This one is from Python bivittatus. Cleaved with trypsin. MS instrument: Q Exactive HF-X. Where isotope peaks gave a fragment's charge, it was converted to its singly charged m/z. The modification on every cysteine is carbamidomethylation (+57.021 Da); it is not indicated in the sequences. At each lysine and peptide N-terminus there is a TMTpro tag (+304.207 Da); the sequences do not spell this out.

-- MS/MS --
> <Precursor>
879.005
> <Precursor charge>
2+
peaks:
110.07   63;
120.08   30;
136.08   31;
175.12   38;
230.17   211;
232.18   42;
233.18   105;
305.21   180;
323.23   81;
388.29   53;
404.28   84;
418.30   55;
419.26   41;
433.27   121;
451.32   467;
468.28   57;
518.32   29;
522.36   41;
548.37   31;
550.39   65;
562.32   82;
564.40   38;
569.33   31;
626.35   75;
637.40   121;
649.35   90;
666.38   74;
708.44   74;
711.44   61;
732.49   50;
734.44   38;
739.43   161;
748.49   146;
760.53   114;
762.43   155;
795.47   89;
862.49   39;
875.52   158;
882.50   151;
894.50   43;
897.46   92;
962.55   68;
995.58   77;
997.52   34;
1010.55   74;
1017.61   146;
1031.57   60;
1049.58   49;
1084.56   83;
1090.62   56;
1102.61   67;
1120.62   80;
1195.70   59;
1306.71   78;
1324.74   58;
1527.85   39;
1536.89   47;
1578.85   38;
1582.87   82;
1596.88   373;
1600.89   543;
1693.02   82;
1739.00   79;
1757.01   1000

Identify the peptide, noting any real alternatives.
QESLLSSAWK
Confidence: 99%

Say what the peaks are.
y1 = 451.32 | y2 = 637.40 | y3 = 708.44 | y4 = 795.47 | y5 = 882.50 | y6 = 995.58 | y8 = 1195.70 | y9 = 1324.74 | b1 = 433.27 | b2 = 562.32 | b3 = 649.35 | b4 = 762.43 | b5 = 875.52 | b6 = 962.55 | b7 = 1049.58 | b8 = 1120.62 | b7-H2O = 1031.57 | b8-H2O = 1102.61 | a4 = 734.44 | precursor = 1757.01 | intact tag = 305.21

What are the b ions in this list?
b1, b2, b3, b4, b5, b6, b7 and b8.

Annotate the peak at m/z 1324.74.
The ion observed at m/z 1324.74 is y9. It represents the last 9 residues (ESLLSSAWK), charge 1+.

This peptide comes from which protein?
Tetraspanin-31 (TSPAN31, A0A9F2WA98), residues 104 to 113.